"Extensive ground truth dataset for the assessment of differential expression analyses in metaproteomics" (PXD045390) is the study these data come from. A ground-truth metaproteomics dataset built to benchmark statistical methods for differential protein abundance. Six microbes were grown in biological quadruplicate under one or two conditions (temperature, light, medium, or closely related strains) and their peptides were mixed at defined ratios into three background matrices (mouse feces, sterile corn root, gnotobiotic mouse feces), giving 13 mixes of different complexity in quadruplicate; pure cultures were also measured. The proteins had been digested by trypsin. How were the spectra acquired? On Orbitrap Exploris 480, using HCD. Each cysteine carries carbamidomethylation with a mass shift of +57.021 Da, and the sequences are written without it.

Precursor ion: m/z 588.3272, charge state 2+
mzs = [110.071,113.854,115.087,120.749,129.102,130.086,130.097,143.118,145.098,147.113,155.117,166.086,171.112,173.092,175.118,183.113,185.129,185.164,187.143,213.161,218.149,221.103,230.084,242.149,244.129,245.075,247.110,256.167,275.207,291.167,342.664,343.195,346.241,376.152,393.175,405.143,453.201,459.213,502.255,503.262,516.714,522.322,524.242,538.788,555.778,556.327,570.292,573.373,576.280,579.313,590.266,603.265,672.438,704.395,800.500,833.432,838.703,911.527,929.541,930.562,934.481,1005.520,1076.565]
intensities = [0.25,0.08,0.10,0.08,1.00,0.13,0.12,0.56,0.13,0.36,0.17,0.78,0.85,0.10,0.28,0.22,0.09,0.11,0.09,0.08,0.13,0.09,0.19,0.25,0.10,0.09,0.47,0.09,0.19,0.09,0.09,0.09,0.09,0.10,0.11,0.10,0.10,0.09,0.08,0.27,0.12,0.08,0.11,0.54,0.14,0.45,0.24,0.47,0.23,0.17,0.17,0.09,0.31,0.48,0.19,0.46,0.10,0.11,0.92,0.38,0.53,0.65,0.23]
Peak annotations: y1 at 147.113, y2 at 275.207, y6 at 573.373, y7 at 672.438, y8 at 800.500, y9 at 929.541, y10 at 1076.565, y10 2+ at 538.788, b2 at 247.110, b3 at 376.152, y1-H2O at 129.102, y1-NH3 at 130.086, y9-H2O at 911.527, b2-CH4SO at 183.113, precursor-CH4SO 2+ at 556.327, precursor-H2O 2+ at 579.313, AGI internal at 242.149, M(+15.99)EQ internal at 405.143
Putative IDs:
1. VM(+15.99)EQVGAGIKK - very strong
PTMs: oxidation on M2 | Error: +1.6 ppm | Bonds covered: 7 of 10 | Stretches of unproven order: G6-I9